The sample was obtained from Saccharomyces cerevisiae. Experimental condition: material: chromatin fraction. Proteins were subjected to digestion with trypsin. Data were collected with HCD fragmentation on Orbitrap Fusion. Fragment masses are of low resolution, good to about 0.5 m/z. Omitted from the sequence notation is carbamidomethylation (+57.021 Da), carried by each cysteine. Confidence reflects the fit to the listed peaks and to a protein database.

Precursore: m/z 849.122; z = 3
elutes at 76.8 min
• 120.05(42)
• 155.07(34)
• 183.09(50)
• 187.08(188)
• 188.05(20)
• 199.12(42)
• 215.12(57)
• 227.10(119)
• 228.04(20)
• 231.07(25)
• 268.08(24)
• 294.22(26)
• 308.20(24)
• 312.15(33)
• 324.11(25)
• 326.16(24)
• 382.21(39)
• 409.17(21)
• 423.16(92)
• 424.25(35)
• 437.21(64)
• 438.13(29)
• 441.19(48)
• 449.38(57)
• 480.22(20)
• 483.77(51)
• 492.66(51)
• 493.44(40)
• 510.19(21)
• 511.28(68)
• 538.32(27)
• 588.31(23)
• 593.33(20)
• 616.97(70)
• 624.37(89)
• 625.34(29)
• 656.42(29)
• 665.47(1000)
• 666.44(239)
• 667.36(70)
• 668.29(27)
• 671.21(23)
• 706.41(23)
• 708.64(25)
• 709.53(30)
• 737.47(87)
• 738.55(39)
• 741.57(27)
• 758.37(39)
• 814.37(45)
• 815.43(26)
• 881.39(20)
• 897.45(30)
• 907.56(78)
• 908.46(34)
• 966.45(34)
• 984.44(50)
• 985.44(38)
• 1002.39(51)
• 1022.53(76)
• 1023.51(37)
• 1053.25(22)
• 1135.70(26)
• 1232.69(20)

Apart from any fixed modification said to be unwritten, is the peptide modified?
Yep: a heavy SILAC label on K23.

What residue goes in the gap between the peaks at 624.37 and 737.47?
Difference 113.10, in line with leucine or isoleucine (L/I) (residue mass 113.08).

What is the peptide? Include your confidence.
DVPEPITEFTSPPLDGLLLENIK(+8.01) [firm]

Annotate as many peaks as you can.
imm. F (120.05), y1 (155.07), a2 (187.08), b2 (215.12), b3-H2O (294.22), b3 (312.15), y3 (382.21), b4-H2O (423.16), b4-H2O isotope (424.25), b4 (441.19), y4 (511.28), b5 (538.32), y11^2 (616.97), y5 (624.37), y5 isotope (625.34), y12^2 (665.47), y6 (737.47), y6 isotope (738.55), b8 (881.39), y16^2 (897.45), y8 (907.56), y8 isotope (908.46), y9 (1022.53), y9 isotope (1023.51), y19^2 (1053.25), y10 (1135.70), y11 (1232.69)

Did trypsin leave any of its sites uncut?
No, none.

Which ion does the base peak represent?
m/z 665.47, ion y12^2, the last 12 residues (PPLDGLLLENIK), charge 2+.

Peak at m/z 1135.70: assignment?
Peak at m/z 1135.70, assigned y10: the last 10 residues (LDGLLLENIK), charge 1+.